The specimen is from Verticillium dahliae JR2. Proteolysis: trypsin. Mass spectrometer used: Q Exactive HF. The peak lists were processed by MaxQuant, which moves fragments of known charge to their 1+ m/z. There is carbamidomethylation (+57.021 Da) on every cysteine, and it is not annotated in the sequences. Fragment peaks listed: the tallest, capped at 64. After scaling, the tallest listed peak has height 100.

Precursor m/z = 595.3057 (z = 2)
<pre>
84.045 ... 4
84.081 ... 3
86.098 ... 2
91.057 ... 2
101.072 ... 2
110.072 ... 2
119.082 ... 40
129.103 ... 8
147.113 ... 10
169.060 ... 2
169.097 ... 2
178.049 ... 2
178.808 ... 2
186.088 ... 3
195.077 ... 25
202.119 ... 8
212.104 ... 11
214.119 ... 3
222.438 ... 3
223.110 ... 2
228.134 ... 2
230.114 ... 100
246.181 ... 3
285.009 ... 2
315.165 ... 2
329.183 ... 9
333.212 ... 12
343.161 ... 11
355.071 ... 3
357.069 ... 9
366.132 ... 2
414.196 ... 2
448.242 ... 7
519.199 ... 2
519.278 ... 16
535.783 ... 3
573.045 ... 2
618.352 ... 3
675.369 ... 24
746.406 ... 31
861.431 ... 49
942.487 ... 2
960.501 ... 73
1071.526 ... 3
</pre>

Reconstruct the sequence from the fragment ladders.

The precursor has m/z 595.3057 and charge 2+, which gives a neutral mass of 1188.597 Da.

Here is the y series, read from the C-terminus and starting from water plus a proton (19.018):
y1 147.113: +128.095 = K
y2 246.181: +99.068 = V
y3 333.212: +87.031 = S
y4 448.242: +115.030 = D
y5 519.278: +71.036 = A
y6 618.352: +99.074 = V
y7 675.369: +57.017 = G
y8 746.406: +71.037 = A
y9 861.431: +115.025 = D
y10 960.501: +99.070 = V
MH+ exceeds the last y ion by 229.10, corresponding to a gap that fits Q + T (order open)

b ions: N-terminus first, starting mass one proton (1.007):
b2 230.114: +229.107 = a gap that fits Q + T (order open)
b3 329.183: +99.069 = V

Reading, N- to C-terminus: [229.107]VDAGVADSVK (unresolved stretches are given as masses).

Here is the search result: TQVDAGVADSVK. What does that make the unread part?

229.107: TQ, 229.106 by calculation
Total: 1188.599 Da calculated, 1188.597 Da from the precursor.

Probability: 0.99
Fragment assignments:
147.113  y1
246.181  y2
333.212  y3
448.242  y4
519.278  y5
618.352  y6
675.369  y7
746.406  y8
861.431  y9
960.501  y10
230.114  b2
329.183  b3
129.103  y1-H2O
942.487  y10-H2O
1071.526  y11-NH3
535.783  y11-H2O++
212.104  b2-H2O
202.119  a2
228.134  QV internal
343.161  QVD internal
414.196  QVDA internal
84.045  imm Q-NH3
84.081  imm K-NH3
101.072  imm Q